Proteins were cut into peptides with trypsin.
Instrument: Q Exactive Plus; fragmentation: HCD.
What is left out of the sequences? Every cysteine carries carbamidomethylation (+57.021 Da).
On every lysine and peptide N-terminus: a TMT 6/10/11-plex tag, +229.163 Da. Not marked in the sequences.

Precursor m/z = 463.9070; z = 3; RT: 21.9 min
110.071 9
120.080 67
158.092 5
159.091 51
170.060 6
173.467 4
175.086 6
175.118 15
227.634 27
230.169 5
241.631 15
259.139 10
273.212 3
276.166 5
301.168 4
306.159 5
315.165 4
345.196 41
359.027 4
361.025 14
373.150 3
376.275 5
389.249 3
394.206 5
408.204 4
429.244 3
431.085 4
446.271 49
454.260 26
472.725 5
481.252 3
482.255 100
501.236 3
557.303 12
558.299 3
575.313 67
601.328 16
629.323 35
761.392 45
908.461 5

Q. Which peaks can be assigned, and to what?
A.
110.071,Imm-H
120.080,Imm-F
158.092,y1-NH3
159.091,Imm-W
175.118,y1
230.169,tag ion
241.631,b2^2+
259.139,y2-NH3
276.166,y2
306.159,b3-H2O^2+
315.165,b3^2+
345.196,b1
373.150,internal-WEG
389.249,y3
408.204,b4^2+
429.244,y4-NH3
446.271,y4
454.260,a2
472.725,b5^2+
482.255,b2
501.236,b6^2+
557.303,y5-H2O
575.313,y5
601.328,a3
629.323,b3
761.392,y6
908.461,y7

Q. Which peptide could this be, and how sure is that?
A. {"DHFWEGLTR": "confident, 99%"}

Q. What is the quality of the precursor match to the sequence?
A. The theoretical m/z is 463.9086, which gives an error of -3.5 ppm.

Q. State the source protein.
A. Trehalase (CTHT_0062430, G0SE50, Chaetomium thermophilum), residues 189 to 197.

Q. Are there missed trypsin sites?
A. Missed cleavages: none.

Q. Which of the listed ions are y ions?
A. y1, y2, y3, y4, y5, y6 and y7.